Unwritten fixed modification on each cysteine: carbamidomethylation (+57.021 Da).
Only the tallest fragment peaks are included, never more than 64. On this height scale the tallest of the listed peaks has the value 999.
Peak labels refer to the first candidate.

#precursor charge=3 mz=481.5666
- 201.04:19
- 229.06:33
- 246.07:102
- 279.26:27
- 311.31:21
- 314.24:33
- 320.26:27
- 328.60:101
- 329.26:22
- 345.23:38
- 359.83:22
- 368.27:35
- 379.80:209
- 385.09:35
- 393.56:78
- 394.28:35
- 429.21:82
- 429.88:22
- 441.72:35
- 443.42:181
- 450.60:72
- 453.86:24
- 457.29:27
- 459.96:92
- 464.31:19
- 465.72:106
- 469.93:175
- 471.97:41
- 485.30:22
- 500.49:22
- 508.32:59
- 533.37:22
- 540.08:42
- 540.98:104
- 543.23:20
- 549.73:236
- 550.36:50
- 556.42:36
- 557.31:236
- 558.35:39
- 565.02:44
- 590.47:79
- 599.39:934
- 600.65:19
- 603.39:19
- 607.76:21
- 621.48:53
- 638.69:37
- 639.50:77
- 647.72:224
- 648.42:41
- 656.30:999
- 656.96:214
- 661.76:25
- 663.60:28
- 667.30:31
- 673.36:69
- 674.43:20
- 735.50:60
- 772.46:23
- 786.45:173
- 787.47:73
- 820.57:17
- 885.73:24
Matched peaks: y4 508.32, y5 621.48, y6 735.50, y6²⁺ 368.27, y8²⁺ 485.30, y9²⁺ 549.73, y10²⁺ 599.39, y11²⁺ 656.30, b3 345.23, y9-H2O²⁺ 540.98, b4-NH3 457.29, b2 or y6³⁺ 246.07
Ranking:
1. MNVESFNLDHTK(+8.01) [very high, 99%]
Elemental formula: C55[13C]6H95N15[15N]2O21S
Precursor mass error: +2.0 ppm
Explained intensity: 45%
Bonds covered: 7 of 11
Taxon: Staphylococcus aureus
Precursor neutral mass: 1441.678 Da

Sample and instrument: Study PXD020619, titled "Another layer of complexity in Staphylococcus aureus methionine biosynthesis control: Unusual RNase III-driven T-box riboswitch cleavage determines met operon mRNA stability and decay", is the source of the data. Organism: Staphylococcus aureus subsp. aureus str. Newman. The protease used was trypsin. Fragmentation | CID. Low-resolution MS/MS; allow 0.5 m/z on fragment masses.